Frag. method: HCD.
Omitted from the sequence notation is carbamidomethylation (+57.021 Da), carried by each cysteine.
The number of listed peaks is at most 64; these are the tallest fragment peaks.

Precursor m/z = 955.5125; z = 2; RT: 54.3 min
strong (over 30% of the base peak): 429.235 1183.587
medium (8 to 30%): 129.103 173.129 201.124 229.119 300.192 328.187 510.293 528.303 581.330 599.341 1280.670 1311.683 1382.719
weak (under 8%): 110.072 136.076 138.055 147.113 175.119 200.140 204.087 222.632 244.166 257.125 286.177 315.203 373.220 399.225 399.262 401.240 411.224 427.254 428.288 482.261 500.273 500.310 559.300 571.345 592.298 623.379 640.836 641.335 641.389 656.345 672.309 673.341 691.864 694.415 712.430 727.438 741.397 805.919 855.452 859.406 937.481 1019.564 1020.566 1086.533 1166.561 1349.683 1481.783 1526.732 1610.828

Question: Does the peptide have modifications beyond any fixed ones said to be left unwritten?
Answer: No reportable modification.

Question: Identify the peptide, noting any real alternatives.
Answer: {"TVVEVAKPNIGENWPTR": "99%"}

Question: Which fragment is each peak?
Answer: 173.129 a2, 175.119 y1, 200.140 int. AK, 201.124 b2, 229.119 int. VE, 300.192 b3, 328.187 int. VVE, 373.220 y3, 399.225 int. VEVA, 401.240 a4, 411.224 b4-H2O, 427.254 int. VVEV, 429.235 b4, 500.310 a5, 510.293 b5-H2O, 528.303 b5, 559.300 y4, 571.345 a6, 581.330 b6-H2O, 592.298 y10++, 599.341 b6, 656.345 y11++, 673.341 y5, 691.864 y12++, 727.438 b7, 741.397 y13++, 805.919 y14++, 855.452 y15++, 859.406 y7, 1086.533 y9, 1166.561 y10-NH3, 1183.587 y10, 1311.683 y11, 1382.719 y12, 1481.783 y13, 1610.828 y14

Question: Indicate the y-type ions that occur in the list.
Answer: y1, y3, y4, y5, y7, y9, y10, y11, y12, y13, y14 and y15.

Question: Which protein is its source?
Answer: RNA helicase aquarius (AQR, O60306), residues 518 to 534.

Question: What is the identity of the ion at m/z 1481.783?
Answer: m/z 1481.783 represents y13, namely the last 13 residues (VAKPNIGENWPTR), charge 1+.